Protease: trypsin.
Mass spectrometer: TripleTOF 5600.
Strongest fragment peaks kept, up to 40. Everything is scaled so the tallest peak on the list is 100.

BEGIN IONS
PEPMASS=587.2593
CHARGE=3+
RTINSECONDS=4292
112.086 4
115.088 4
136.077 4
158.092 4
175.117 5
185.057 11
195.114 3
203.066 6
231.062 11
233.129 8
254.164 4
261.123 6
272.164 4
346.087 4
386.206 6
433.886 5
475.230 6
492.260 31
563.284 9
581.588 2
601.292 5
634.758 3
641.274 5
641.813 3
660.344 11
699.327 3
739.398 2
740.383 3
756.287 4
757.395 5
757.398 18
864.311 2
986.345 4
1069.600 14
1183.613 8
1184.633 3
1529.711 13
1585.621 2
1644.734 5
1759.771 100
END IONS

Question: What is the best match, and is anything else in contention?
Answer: DDDDDDRRPPAPYGR
Match confidence: very strong, 99%
Runners-up: none close

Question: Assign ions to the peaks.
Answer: prec 1759.771 | y4 492.260 | y7 757.398 | y9 1069.600 | y13 1529.711 | b2 231.062 | y6 660.344 | y5 563.284 | PY-CO internal 233.129 | a2 203.066 | PY internal 261.123 | y4-NH3 475.230 | y14 1644.734 | y1 175.117 | imm R-NH3 112.086 | y1-NH3 158.092 | b3 346.087 | b8-NH3 986.345 | imm Y 136.077 | y12-NH3++ 699.327 | y11-NH3++ 641.813 | y7-NH3 740.383 | PP internal 195.114 | b11++ 634.758 | y10 1184.633 | b14 1585.621 | prec-NH3+++ 581.588

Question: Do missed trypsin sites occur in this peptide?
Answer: 1 altogether: after R7.

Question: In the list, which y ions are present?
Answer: y1, y4, y5, y6, y7, y9, y10, y13 and y14.